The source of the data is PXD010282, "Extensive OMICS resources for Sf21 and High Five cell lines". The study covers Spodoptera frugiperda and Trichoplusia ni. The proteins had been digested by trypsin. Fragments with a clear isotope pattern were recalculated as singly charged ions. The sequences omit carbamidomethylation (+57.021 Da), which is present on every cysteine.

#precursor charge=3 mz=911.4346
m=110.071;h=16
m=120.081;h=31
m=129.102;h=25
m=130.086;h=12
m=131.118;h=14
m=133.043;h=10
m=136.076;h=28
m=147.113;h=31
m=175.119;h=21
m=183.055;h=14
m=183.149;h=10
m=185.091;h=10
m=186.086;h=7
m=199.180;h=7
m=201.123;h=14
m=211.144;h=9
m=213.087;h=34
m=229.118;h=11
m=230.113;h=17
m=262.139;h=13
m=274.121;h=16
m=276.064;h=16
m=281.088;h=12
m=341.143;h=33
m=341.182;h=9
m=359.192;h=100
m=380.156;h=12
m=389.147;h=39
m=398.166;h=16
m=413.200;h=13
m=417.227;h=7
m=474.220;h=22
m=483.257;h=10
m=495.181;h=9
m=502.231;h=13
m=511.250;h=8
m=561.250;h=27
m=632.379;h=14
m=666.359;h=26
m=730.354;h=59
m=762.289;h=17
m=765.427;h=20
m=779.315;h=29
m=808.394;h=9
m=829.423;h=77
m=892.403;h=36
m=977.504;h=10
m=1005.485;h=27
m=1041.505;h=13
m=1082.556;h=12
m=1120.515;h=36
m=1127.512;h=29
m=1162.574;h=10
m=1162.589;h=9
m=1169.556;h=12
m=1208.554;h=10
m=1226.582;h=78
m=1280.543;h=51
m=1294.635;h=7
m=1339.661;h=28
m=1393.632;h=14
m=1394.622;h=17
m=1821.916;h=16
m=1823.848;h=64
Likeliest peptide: IM(ox)RPTDVPDQGLLCDLLW(diox)SDPDK
Match confidence: probable
Alternative assignments: none found
Modifications: oxidation on M2 and dioxidation on W18
Monoisotopic mass: 2731.2833 Da
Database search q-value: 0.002
Measured neutral mass: 2731.282 Da
Assigned peaks: 129.102 (y1-H2O), 130.086 (y1-NH3), 133.043 (C(cam) immonium), 147.113 (y1), 185.091 (internal PD-CO), 186.086 (internal QG), 201.123 (internal DL-CO), 213.087 (internal PD), 229.118 (internal DL), 262.139 (y2), 274.121 (internal LC), 276.064 (internal CD), 341.143 (internal PDQ), 341.182 (y3-H2O), 359.192 (y3), 389.147 (internal LCD), 398.166 (internal PDQG), 413.200 (internal PTDV), 417.227 (b3), 474.220 (y4), 502.231 (internal LLCD), 511.250 (internal PDQGL), 561.250 (y5), 666.359 (b6-CH4SO), 730.354 (b6), 762.289 (y6-NH3), 765.427 (b7-CH4SO), 779.315 (y6), 829.423 (b7), 892.403 (y7), 977.504 (b9-CH4SO), 1005.485 (y8), 1041.505 (b9), 1120.515 (y9), 1162.589 (b11-CH4SO), 1169.556 (b10), 1226.582 (b11), 1280.543 (y10), 1339.661 (b12), 1393.632 (y11), 1823.848 (b16-NH3)